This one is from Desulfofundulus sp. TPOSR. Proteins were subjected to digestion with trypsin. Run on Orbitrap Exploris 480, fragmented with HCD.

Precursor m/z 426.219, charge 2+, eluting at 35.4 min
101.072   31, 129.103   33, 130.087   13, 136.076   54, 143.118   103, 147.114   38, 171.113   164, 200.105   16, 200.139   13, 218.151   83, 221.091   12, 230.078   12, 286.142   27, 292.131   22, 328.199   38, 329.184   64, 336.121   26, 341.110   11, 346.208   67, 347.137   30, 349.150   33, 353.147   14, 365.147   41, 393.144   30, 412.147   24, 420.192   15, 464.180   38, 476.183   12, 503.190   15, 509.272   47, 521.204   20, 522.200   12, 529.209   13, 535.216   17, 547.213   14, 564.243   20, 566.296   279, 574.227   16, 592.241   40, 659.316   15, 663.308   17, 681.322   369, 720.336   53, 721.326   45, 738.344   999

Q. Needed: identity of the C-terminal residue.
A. Lysine [K].

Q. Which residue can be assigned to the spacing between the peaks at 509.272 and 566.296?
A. Spacing 57.024 -> glycine (G), residue mass 57.021.

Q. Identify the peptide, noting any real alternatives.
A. LGDGYQAK (confidence 99%)

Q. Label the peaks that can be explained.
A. {"y7": 738.344, "y6": 681.322, "y5": 566.296, "b2": 171.113, "a2": 143.118, "y2": 218.151, "y3": 346.208, "y3-NH3": 329.184, "imm(Y)": 136.076, "y7-H2O": 720.336, "y4": 509.272, "y7-NH3": 721.326, "int. DGYQ": 464.180, "y1": 147.114, "y3-H2O": 328.199, "y1-H2O": 129.103, "int. GYQ": 349.150, "imm(Q)": 101.072, "int. GDGY": 393.144, "b3": 286.142, "int. DGY": 336.121, "int. YQ": 292.131, "y6-H2O": 663.308, "int. QA": 200.105, "int. GYQA": 420.192, "y2-H2O": 200.139, "y1-NH3": 130.087, "int. GY": 221.091, "int. GDG": 230.078}

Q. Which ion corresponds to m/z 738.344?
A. The ion at m/z 738.344 is y7, corresponding to the last 7 residues (GDGYQAK), charge 1+.

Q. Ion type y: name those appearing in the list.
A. y1, y2, y3, y4, y5, y6 and y7.

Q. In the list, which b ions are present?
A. b2 and b3.

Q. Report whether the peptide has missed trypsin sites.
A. Missed sites: 0.